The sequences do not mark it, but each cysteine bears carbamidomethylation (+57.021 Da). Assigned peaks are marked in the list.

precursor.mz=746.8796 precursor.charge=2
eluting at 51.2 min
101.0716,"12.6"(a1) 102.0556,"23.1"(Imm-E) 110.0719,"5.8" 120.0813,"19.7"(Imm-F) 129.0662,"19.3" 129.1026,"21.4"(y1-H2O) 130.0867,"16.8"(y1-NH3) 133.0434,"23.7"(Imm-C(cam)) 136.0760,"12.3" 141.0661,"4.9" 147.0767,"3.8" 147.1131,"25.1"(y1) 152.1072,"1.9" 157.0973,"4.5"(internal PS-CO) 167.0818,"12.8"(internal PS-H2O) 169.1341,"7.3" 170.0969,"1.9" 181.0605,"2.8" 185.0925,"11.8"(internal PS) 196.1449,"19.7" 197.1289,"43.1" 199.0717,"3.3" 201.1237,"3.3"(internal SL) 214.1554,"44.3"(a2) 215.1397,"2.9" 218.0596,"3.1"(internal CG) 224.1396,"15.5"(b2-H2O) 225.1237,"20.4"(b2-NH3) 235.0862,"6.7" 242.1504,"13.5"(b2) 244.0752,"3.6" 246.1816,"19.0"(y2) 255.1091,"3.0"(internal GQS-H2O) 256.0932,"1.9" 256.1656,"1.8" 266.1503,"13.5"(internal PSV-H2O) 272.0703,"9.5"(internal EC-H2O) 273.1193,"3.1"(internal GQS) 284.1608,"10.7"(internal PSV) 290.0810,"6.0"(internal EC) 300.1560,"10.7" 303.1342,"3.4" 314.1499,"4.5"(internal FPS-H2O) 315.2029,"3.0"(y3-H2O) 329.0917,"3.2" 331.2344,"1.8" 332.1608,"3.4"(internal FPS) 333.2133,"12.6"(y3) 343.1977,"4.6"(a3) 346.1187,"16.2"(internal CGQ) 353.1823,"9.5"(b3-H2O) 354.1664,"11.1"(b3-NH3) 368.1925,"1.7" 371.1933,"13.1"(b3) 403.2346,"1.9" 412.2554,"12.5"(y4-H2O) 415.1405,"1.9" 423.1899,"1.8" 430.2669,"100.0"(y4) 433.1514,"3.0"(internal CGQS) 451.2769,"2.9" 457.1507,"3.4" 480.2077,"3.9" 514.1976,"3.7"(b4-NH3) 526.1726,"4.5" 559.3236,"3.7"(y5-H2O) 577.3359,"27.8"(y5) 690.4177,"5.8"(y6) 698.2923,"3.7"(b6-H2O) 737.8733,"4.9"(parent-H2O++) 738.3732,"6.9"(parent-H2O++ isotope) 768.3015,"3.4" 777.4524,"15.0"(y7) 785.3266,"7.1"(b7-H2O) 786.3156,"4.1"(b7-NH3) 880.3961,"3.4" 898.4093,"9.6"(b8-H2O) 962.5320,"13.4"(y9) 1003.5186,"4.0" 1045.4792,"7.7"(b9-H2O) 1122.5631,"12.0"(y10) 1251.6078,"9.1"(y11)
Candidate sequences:
1. QLECGQSLFPSVK: firm
Mods: only the fixed ones | Calculated mass: 1491.7392 Da | Precursor error: +3.7 ppm | Backbone bonds with an ion: 10 of 12 | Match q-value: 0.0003 | From protein: CD5 molecule like (CD5L, A0A9L0TP99) | Taxon: Equus caballus | Precursor neutral mass: 1491.745 Da

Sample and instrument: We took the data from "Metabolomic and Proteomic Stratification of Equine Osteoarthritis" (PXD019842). Sample source (organism): Equus caballus. Sample details: material: synovial fluid; extract: ProteoMiner depleted. For digestion, trypsin was used. The instrument was Q Exactive.